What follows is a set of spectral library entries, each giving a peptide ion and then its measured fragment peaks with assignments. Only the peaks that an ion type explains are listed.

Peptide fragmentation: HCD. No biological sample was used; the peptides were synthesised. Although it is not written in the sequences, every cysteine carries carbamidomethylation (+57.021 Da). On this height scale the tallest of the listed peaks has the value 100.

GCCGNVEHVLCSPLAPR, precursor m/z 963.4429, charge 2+
110.070 | 7 <imm. H>
133.042 | 9 <imm. C(cam)>
175.118 | 8 <y(1)>
218.058 | 11 <b(2)>
255.144 | 10 <y(2)-NH3>
272.171 | 33 <y(2)>
332.100 | 10 <internal CGN>
343.210 | 12 <y(3)>
378.086 | 7 <b(3)>
431.169 | 8 <internal CGNV>
532.127 | 9 <b(5)-NH3>
553.345 | 31 <y(5)>
575.312 | 11 <y(10)²⁺>
631.191 | 10 <b(6)-NH3>
640.380 | 27 <y(6)>
648.221 | 15 <b(6)>
774.893 | 8 <y(14)²⁺>
800.409 | 47 <y(7)>
854.917 | 27 <y(15)²⁺>
886.325 | 14 <a(8)>
913.491 | 100 <y(8)>
914.317 | 35 <b(8)>
934.926 | 7 <y(16)²⁺>
954.434 | 13 <parent-H2O²⁺>
954.933 | 30 <parent-NH3²⁺>
1012.561 | 58 <y(9)>
1126.468 | 17 <b(10)>
1149.619 | 78 <y(10)>
1278.661 | 67 <y(11)>
1286.504 | 7 <b(11)>
1377.723 | 21 <y(12)>
1548.775 | 9 <y(14)>
1654.692 | 9 <b(15)>
Conf.: 0.99

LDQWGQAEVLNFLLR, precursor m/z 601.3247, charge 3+
120.081 | 29 <imm. F>
175.119 | 32 <y(1)>
200.139 | 24 <internal LN-CO>
201.123 | 19 <a(2)>
228.134 | 16 <internal LN>
229.119 | 22 <b(2)>
288.203 | 36 <y(2)>
357.177 | 19 <b(3)>
401.287 | 25 <y(3)>
548.356 | 34 <y(4)>
592.843 | 81 <y(10)-H2O²⁺>
645.376 | 17 <y(5)-NH3>
662.399 | 100 <y(5)>
714.391 | 20 <y(12)-H2O²⁺>
728.336 | 17 <b(6)>
758.455 | 16 <y(6)-NH3>
775.481 | 97 <y(6)>
874.551 | 30 <y(7)>
928.417 | 56 <b(8)>
1003.596 | 25 <y(8)>
Conf.: 0.99

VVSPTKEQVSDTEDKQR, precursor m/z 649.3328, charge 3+
157.097 | 5 <internal SP-CO>
171.149 | 72 <a(2)>
175.119 | 6 <y(1)>
185.092 | 4 <internal SP>
199.144 | 39 <b(2)>
286.176 | 8 <b(3)>
303.178 | 7 <y(2)>
327.203 | 5 <internal PTK>
388.698 | 11 <y(6)²⁺>
414.235 | 5 <internal SPTK>
431.272 | 14 <y(3)>
489.727 | 7 <y(8)²⁺>
546.299 | 9 <y(4)>
554.276 | 23 <y(14)³⁺>
583.286 | 40 <y(15)³⁺>
643.334 | 5 <parent-H2O³⁺>
667.814 | 5 <y(11)²⁺>
675.342 | 7 <y(5)>
683.373 | 5 <internal PTKEQV>
731.861 | 14 <y(12)²⁺>
776.390 | 16 <y(6)>
782.385 | 13 <y(13)²⁺>
821.903 | 6 <y(14)-H2O²⁺>
822.404 | 7 <b(15)²⁺>
830.911 | 49 <y(14)²⁺>
865.422 | 13 <y(15)-H2O²⁺>
869.471 | 4 <b(8)>
874.426 | 100 <y(15)²⁺>
891.415 | 12 <y(7)>
923.961 | 11 <y(16)²⁺>
978.448 | 33 <y(8)>
1077.513 | 11 <y(9)>
1205.576 | 8 <y(10)>
1334.617 | 11 <y(11)>
Conf.: 0.99